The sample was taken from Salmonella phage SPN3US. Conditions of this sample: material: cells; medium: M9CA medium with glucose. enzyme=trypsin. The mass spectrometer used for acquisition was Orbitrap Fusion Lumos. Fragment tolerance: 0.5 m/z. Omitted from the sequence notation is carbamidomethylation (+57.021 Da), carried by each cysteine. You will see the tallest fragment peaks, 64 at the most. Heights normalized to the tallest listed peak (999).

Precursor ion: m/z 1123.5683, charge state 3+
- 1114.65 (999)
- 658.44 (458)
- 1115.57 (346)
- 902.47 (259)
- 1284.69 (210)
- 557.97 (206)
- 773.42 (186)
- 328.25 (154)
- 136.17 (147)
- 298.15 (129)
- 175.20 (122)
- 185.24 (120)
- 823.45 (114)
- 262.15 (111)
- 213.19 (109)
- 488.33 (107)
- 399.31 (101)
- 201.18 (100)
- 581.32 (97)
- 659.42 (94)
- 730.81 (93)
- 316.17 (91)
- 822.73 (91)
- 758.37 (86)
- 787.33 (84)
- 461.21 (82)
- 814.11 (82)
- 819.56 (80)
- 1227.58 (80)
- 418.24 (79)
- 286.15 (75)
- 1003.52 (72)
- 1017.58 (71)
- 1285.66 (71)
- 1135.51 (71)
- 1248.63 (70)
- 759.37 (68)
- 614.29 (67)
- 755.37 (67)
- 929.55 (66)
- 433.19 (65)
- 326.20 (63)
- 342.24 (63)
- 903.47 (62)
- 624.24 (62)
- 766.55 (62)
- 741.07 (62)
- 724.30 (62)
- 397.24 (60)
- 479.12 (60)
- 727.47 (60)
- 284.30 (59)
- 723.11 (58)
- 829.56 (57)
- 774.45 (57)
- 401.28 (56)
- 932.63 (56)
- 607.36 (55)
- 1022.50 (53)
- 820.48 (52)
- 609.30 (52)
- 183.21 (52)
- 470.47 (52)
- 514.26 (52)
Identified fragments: 136.17: immonium Y; 175.20: y1; 201.18: b2 or y3(2+); 298.15: b3-18; 316.17: b3; 401.28: y3; 461.21: b4-18; 479.12: b4; 488.33: y4; 557.97: y10(2+); 624.24: b5-18; 658.44: y6; 659.42: y6 13C; 730.81: b12(2+); 755.37: b6; 773.42: y7; 774.45: y7 13C; 787.33: b13(2+); 902.47: y8; 903.47: y8 13C; 1003.52: y19-18(2+); 1017.58: y9; 1114.65: y10; 1115.57: y10 13C; 1135.51: b9; 1227.58: y11; 1248.63: b10; 1284.69: y12; 1285.66: y12 13C
Putative peptide: EADYYLNEHLPDIAIVDLGLPDEDGLSLIR, 0.99
PTMs: none
Precursor mass error: +0.2 ppm
Share of listed intensity explained: 63%
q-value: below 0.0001
Observed mass: 3367.683 Da
Residues the ladder does not order: E1-D3, Y5-L6, N7-H9, P11-D12, A14-L18, G25-L26